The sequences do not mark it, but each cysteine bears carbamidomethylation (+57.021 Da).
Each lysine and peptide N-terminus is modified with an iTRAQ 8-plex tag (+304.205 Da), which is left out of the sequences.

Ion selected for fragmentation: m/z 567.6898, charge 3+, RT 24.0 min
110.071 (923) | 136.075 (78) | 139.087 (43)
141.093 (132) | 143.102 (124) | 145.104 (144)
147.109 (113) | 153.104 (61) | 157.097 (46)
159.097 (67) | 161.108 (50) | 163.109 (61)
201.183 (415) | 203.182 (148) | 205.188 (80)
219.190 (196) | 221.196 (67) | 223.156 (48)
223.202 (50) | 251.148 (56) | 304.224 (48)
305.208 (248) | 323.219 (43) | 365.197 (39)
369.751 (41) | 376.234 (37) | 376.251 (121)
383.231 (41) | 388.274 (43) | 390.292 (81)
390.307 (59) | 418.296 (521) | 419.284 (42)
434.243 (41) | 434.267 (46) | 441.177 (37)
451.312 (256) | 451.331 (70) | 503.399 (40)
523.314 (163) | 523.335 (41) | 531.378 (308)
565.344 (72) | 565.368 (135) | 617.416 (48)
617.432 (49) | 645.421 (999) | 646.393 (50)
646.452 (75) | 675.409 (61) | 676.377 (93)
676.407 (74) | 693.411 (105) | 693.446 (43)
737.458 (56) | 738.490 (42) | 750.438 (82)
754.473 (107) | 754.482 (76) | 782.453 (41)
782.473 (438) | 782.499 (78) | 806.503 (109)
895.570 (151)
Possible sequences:
* ILNHLIQNK (0.99)
Calculated mass: 1700.0558 Da; Mass error: -4.9 ppm; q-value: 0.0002; Order not shown by the fragments: none
Annotation: 110.07 is immonium H, 223.16 is internal HL-CO, 251.15 is internal HL, 305.21 is whole tag, 383.23 is b4-NH3(2+), 390.31 is a1, 418.30 is b1, 451.31 is y1, 531.38 is b2, 565.37 is y2, 617.43 is a3, 645.42 is b3, 675.41 is y3-H2O, 693.41 is y3, 754.48 is a4, 782.47 is b4, 806.50 is y4, 895.57 is b5

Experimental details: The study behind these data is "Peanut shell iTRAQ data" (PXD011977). The specimen is from Arachis hypogaea. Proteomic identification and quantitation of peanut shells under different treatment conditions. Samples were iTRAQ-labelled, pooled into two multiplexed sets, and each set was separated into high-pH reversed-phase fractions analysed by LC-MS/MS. Conditions of this sample: run type: fraction series; material: shell; extract: high-pH reversed-phase peptide fraction; itraq channels: mixed treatment conditions. Proteolysis: trypsin. Mass spectrometer: TripleTOF 5600.